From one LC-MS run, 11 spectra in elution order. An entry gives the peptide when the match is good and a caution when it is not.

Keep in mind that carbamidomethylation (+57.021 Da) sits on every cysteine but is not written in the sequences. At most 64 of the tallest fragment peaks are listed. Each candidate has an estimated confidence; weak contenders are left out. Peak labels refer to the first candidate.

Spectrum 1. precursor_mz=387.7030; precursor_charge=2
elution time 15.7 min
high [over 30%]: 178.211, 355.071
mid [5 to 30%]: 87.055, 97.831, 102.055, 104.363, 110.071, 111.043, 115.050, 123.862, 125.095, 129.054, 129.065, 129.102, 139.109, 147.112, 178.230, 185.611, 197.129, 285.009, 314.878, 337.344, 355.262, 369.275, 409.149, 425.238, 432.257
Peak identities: none made
Interpretation: none found

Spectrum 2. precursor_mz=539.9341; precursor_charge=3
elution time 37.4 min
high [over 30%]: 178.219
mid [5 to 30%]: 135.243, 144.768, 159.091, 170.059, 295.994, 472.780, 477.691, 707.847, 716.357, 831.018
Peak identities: 159.091 immonium W, 472.780 y7++, 707.847 y11-NH3++, 716.357 y11++
Interpretation: WQDEDGK(gg)KQLEK
How sure: less likely, 30%
Other contenders: WQDEDGKK(gg)QLEK (less likely, 20%); WQDEDGKKQLEK(gg) (less likely, 5%)
Localization is not certain.

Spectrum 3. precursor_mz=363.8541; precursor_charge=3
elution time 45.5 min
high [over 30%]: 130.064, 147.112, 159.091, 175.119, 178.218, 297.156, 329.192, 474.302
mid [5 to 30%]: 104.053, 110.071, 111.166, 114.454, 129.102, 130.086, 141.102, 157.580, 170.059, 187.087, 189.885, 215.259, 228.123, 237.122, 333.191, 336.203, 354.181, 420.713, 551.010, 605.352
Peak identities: none made
Interpretation: none found

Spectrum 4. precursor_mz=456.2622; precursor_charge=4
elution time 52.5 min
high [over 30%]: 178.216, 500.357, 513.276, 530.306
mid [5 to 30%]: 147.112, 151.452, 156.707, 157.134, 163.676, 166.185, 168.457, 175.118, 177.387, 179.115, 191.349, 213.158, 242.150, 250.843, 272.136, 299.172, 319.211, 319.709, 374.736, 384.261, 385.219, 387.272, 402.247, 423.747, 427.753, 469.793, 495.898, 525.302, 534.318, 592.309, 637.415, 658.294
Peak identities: none made
Interpretation: no peptide assigned

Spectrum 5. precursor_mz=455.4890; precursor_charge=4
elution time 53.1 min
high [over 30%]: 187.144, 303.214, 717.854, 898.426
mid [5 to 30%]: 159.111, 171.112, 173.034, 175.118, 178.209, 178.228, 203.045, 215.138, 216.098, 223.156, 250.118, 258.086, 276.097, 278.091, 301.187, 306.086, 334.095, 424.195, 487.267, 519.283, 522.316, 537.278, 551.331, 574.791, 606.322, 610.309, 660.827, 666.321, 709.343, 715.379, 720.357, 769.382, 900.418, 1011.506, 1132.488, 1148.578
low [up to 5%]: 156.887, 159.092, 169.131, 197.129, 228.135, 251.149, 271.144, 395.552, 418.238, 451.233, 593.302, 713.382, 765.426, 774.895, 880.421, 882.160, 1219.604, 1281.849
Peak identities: 171.112 b2, 175.118 y1, 303.214 y2, 418.238 y3, 451.233 prec-NH3++++, 610.309 y10++, 1219.604 y10
Interpretation: AVQGLMRLAANM(ox)EDKR
How sure: about even, 60%
Other contenders: n/a
Likely interfering peptide: KQMVIDVLHPGK, charge 3, m/z 455.60; its peaks: 301.187 y3, 487.267 b4, 551.331 y5, 715.379 b6, 765.426 y7

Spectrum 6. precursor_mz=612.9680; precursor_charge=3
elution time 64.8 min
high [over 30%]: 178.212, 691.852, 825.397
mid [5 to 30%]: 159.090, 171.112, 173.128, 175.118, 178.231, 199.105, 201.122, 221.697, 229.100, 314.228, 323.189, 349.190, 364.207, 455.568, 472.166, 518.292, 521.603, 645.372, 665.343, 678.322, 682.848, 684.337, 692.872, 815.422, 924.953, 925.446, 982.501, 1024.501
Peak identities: none made
Interpretation: unidentified

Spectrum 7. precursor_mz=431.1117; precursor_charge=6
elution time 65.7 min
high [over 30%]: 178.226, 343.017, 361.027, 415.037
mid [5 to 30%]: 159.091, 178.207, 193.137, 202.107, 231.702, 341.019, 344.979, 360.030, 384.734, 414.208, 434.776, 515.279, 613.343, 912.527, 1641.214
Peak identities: none made
Interpretation: unknown

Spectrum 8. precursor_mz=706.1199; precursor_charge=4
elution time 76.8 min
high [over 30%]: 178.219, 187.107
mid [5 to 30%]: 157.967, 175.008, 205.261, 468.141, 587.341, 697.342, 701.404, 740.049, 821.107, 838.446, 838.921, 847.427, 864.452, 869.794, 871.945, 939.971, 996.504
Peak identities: none made
Interpretation: no reliable match

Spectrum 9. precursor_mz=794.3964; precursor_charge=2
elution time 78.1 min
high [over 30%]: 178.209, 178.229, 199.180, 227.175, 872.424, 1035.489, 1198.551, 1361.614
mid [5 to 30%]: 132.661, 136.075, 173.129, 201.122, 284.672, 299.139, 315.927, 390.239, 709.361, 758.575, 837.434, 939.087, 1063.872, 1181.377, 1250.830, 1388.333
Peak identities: none made
Interpretation: not identified

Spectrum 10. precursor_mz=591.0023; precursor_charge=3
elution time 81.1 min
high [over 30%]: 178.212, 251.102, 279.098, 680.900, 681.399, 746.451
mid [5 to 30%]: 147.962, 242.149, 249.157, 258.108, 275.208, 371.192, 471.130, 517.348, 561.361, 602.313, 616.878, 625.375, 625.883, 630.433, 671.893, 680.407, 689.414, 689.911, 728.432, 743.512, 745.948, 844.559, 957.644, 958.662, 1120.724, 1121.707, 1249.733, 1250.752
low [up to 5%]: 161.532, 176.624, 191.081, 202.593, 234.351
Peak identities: none made
Interpretation: not identified

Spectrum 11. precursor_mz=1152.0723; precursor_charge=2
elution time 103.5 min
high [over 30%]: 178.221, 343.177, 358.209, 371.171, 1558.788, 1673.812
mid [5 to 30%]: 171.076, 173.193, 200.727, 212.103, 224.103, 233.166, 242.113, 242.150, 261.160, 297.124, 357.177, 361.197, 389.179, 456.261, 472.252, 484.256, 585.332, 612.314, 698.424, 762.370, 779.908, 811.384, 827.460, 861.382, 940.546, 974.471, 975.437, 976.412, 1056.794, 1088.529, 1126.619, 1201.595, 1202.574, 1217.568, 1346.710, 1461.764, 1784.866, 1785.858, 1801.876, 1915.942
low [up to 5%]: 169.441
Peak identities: none made
Interpretation: unassigned

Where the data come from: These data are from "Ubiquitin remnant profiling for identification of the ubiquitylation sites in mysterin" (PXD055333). The sample was obtained from Homo sapiens. Sample details: strain: HEK293T; material: cells; genotype: mysterin ATPase mutant (K2426A/K2775A) overexpression; extract: K-ε-GG ubiquitin remnant peptide enrichment. Proteolysis: trypsin. The fragmentation method was HCD, and the measurements were made on Orbitrap Fusion Lumos.